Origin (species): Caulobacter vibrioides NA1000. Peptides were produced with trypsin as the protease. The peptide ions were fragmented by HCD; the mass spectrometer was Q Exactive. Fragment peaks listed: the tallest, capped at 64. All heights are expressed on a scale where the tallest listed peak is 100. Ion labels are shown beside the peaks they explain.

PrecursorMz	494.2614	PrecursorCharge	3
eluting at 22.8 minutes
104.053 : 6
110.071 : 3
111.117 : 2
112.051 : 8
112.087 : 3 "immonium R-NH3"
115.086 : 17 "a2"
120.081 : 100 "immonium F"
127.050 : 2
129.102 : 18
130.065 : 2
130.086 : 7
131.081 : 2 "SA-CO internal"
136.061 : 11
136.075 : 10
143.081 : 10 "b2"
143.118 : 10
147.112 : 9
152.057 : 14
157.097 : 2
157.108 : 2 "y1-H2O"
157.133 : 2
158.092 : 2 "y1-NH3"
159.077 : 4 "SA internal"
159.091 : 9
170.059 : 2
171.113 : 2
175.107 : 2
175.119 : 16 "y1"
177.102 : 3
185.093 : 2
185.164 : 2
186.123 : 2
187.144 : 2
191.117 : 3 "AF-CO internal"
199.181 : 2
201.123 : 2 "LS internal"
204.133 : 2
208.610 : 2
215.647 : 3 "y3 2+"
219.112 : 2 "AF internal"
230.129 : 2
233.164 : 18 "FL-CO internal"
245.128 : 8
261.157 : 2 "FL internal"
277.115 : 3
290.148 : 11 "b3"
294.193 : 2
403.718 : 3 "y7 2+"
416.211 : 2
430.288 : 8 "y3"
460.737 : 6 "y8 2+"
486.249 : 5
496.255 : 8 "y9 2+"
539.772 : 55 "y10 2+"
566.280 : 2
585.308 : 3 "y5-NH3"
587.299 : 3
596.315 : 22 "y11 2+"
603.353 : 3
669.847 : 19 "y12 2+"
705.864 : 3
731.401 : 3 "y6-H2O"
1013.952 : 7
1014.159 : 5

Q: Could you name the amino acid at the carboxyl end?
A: The residue is arginine (R).

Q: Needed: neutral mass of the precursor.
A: Computed: 1479.762 Da. Method: (m/z − 1.00728) × 3.

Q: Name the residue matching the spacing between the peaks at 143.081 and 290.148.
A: A residue mass of 147.068, that of phenylalanine (F), matches the observed gap of 147.067.

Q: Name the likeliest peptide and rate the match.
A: AAFLSANGFGDVRR
Assignment confidence: confident

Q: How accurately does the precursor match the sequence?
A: Compared with the calculated m/z (494.2600), the error amounts to +2.8 ppm.